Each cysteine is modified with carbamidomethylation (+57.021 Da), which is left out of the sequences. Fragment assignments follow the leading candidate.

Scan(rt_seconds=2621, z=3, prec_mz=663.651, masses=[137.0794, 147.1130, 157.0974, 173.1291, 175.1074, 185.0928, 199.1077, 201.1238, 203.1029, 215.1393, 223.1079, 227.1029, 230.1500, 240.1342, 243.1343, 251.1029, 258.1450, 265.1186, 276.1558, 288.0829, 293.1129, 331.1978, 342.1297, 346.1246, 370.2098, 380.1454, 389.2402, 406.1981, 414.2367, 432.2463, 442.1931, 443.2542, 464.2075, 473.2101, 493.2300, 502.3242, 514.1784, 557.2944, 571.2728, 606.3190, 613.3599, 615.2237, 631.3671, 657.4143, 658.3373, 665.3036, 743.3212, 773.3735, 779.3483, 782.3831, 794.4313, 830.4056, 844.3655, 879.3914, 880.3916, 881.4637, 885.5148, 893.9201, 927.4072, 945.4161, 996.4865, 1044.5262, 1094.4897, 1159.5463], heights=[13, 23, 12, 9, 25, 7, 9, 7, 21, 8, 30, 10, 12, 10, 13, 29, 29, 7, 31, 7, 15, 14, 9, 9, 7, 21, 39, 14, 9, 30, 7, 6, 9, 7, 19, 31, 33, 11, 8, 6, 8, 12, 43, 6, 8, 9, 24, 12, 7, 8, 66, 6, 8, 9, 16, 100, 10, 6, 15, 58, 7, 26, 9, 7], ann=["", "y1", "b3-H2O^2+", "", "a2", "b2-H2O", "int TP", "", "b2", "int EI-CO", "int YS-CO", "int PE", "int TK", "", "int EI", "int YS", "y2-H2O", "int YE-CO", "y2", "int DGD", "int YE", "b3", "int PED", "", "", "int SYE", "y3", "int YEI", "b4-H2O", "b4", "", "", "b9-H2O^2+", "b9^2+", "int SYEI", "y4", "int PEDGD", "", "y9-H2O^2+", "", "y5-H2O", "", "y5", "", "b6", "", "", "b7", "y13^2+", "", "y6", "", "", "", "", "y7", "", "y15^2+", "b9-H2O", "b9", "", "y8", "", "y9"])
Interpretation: TTKTPEDGDYSYEIIEK (very high, 99%)
Modified residues: none | Chemical formula: C87H133N19O34 | Theoretical neutral mass: 1987.9262 Da | Explained intensity: 81% | Backbone bonds with an ion: 14 of 16 | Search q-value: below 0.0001 | Precursor neutral mass: 1987.931 Da | Order not fixed by the main ion series: P5-E6

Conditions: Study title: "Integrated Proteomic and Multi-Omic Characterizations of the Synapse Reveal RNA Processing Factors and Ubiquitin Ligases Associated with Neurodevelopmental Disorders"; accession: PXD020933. The study's record names Homo sapiens and Mus musculus. Protease: trypsin. Instrument used: Q Exactive. Fragmentation used: HCD.